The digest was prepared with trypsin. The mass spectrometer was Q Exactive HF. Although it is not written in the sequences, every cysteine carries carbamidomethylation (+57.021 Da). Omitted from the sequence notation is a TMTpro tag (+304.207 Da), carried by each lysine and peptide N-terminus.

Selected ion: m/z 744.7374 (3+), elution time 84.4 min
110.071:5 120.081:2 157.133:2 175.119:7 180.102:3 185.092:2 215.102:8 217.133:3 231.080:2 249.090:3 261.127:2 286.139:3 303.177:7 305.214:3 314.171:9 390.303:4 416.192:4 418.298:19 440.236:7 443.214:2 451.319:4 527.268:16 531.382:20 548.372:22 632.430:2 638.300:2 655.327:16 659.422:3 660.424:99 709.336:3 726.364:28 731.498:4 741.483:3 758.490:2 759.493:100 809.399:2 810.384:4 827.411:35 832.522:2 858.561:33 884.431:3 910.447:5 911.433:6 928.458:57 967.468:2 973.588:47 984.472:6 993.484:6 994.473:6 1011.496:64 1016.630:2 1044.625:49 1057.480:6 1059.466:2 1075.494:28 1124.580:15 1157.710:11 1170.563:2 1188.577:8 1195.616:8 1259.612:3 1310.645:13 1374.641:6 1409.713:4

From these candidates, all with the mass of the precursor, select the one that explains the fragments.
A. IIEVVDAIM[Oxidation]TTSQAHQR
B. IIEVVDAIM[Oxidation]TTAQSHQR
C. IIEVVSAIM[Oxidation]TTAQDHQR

B: IIEVVDAIM[Oxidation]TTAQSHQR.

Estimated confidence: 99%
Fragment annotation: 759.493 [b4], 660.424 [b3], 1011.496 [y9-CH4SO], 928.458 [y8], 1044.625 [b7], 973.588 [b6], 827.411 [y7], 858.561 [b5], 726.364 [y6], 1075.494 [y9], 531.382 [b2], 418.298 [b1], 655.327 [y5], 527.268 [y4], 1124.580 [y10-CH4SO], 1310.645 [y12-CH4SO], 1157.710 [b8], 314.171 [int VVD], 215.102 [int VD], 1195.616 [y11-CH4SO], 1188.577 [y10], 175.119 [y1], 303.177 [y2], 440.236 [y3], 1057.480 [y9-H2O], 911.433 [y8-NH3], 1374.641 [y12], 110.071 [immonium H], 910.447 [y8-H2O], 731.498 [a4], 1409.713 [y13-CH4SO], 390.303 [a1], 810.384 [y7-NH3], 305.214 [whole tag], 741.483 [b4-H2O], 1259.612 [y11], 249.090 [int M[Oxidation]T], 286.139 [int VDA], 709.336 [y6-NH3], 632.430 [a3], 638.300 [y5-NH3], 261.127 [int IM[Oxidation]], 1016.630 [a7], 809.399 [y7-H2O], 231.080 [int M[Oxidation]T-H2O], 1170.563 [y10-H2O], 443.214 [int EVVD]